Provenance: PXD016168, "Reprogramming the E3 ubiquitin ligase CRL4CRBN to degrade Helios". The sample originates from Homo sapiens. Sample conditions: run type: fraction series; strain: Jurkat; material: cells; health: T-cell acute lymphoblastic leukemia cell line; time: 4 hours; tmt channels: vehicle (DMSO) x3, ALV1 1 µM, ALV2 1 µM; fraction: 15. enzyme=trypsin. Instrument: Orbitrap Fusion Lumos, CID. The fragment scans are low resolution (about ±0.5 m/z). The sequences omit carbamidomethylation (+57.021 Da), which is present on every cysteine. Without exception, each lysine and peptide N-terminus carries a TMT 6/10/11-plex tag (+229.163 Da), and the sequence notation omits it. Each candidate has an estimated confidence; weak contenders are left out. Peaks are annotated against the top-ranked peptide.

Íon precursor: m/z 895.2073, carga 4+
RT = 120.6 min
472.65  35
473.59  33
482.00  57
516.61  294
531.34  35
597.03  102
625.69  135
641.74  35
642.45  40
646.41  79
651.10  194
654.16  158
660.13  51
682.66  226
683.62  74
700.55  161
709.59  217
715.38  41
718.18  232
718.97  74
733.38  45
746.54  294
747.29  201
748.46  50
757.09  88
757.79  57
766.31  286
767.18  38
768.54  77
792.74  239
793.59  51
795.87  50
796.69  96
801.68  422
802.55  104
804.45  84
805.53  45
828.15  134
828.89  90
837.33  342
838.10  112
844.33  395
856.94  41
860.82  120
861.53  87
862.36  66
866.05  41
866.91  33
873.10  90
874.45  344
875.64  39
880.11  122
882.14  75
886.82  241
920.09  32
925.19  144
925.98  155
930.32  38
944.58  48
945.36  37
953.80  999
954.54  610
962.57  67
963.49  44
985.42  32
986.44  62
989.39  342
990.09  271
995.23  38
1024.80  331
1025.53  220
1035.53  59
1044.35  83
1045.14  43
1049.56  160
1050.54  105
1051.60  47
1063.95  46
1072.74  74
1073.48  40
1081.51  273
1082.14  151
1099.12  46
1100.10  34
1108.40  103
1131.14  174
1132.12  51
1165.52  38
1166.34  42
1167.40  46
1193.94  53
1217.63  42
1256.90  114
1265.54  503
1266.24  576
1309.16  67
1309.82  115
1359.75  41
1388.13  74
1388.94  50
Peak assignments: 953.80 (y22++); 1265.54 (y29++); 801.68 (b15++); 989.39 (y23++); 1024.80 (y24++); 746.54 (y18++); 1081.51 (y25++); 718.18 (y17++); 682.66 (y16++); 1049.56 (b9); 925.19 (y21++); 860.82 (y20++); 1050.54 (b9 iso1); 1108.40 (b22++); 597.03 (y13++); 873.10 (y30+++); 861.53 (b7); 804.45 (b6); 1044.35 (b20++); 646.41 (b4); 768.54 (y8); 962.57 (b8); 805.53 (b6 iso1); 733.38 (b5); 1166.34 (y27++); 531.34 (b3)
Proposed peptides:
#1 DSVDSAGTSPTAVLAAGEEVGAGGGPGGGRPGAGTPLR 99%
PTMs: only the fixed ones; Chemical formula: C146[13C]4H246N45[15N]O55; Monoisotopic mass: 3576.7971 Da; Error: +0.8 ppm; Explained intensity: 37%; Bonds covered: 19 of 37; Protein match: Tumor protein p63-regulated gene 1-like protein (TPRG1L, Q5T0D9); Protein's organism: Homo sapiens; Observed mass: 3576.800 Da; Order not shown by the fragments: D1-V3, P10-T11, A12-V13, E19-V20, P26-R30, P31-R38